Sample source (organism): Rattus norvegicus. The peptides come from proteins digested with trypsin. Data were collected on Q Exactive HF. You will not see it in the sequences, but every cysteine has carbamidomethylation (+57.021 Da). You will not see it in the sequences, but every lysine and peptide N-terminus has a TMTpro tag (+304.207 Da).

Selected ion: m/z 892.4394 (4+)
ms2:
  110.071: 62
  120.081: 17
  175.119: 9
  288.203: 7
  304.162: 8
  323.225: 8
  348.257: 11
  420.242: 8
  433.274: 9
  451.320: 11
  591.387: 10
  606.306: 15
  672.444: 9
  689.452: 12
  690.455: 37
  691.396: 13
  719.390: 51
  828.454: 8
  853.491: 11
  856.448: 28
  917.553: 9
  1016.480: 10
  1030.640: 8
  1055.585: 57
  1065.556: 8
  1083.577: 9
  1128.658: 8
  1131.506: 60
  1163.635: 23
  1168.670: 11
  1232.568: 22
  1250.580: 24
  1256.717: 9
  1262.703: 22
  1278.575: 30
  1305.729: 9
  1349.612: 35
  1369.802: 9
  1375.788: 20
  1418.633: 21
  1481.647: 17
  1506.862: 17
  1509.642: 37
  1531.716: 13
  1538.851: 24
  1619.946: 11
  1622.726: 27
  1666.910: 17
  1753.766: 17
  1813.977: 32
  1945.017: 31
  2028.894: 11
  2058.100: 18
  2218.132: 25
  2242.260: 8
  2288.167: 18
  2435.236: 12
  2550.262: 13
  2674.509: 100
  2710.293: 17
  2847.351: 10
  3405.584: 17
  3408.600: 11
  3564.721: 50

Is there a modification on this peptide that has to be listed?
No modification to report.

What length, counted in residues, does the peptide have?
Peptide length = 24 residues.

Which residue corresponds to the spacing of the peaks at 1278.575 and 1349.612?
Measured gap 71.037 versus residue mass 71.037: a match to alanine (A).

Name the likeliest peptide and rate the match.
DEGLHCDFACLMFQYLVNKPSEER
Certainty: near certain

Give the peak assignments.
y(1) = 175.12 | y(2) = 304.16 | y(7) = 1163.64 | y(8) = 1262.70 | y(9) = 1375.79 | y(10) = 1538.85 | y(11) = 1666.91 | y(12) = 1813.98 | y(13) = 1945.02 | y(14) = 2058.10 | y(15) = 2218.13 | b(1) = 420.24 | b(3) = 606.31 | b(4) = 719.39 | b(5) = 856.45 | b(6) = 1016.48 | b(7) = 1131.51 | b(8) = 1278.58 | b(9) = 1349.61 | b(10) = 1509.64 | b(11) = 1622.73 | b(12) = 1753.77 | b(14) = 2028.89 | b(18)-H2O²⁺ = 1250.58 | a(4) = 691.40 | a(5) = 828.45 | a(10) = 1481.65 | imm(H) = 110.07 | imm(F) = 120.08

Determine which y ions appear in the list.
y1, y2, y7, y8, y9, y10, y11, y12, y13, y14 and y15.

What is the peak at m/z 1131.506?
At m/z 1131.506 the ion is b(7), which denotes the first 7 residues (DEGLHCD), charge 1+.

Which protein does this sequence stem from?
ribonucleoside-diphosphate reductase (Rrm2b, D4ADQ1), residues 227 to 250.